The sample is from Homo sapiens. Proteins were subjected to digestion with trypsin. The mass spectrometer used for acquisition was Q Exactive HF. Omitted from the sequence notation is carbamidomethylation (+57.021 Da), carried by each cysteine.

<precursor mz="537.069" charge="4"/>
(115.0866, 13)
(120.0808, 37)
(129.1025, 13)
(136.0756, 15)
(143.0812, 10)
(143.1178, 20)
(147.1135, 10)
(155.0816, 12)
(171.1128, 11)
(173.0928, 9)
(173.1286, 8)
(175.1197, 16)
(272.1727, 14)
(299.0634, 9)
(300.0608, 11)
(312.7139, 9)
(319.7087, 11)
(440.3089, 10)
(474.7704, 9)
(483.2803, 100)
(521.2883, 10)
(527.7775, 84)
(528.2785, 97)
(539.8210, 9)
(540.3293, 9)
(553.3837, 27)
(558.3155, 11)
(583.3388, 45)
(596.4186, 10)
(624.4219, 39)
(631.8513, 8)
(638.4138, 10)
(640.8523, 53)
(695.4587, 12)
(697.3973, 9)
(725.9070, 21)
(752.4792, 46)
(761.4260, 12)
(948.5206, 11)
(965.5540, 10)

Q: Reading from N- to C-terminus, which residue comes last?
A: That is arginine (R).

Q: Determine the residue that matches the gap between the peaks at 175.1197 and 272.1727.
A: The residue mass of proline (P) is 97.0528, which matches the gap of 97.0530.

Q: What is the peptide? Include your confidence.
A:
- RLGLLAAGLDSLPTEPLRPR [99%]

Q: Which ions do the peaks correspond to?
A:
175.1197  y1 +R
272.1727  y2 +P
638.4138  y5 +PLR
319.7087  y5^2
965.5540  y8 +PTE
483.2803  y8^2
539.8210  y9^2 +L
583.3388  y10^2 +S
640.8523  y11^2 +D
697.3973  y12^2 +L
725.9070  y13^2 +G
761.4260  y14^2 +A
553.3837  b5
624.4219  b6 +A
312.7139  b6^2
695.4587  b7 +A
752.4792  b8 +G
948.5206  y8-NH3
474.7704  y8-NH3^2
631.8513  y11-H2O^2
115.0866  internal AA-CO
143.0812  internal AA
143.1178  internal LG-CO
171.1128  internal LG

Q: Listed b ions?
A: b5, b6, b7 and b8.

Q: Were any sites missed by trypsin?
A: No cut occurred after R1, so the count is 1.

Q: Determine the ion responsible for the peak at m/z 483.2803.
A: m/z 483.2803 is assigned as y8^2, that is, the last 8 residues (PTEPLRPR), charge 2+.

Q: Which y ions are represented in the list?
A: y1, y2, y5, y8, y9, y10, y11, y12, y13 and y14.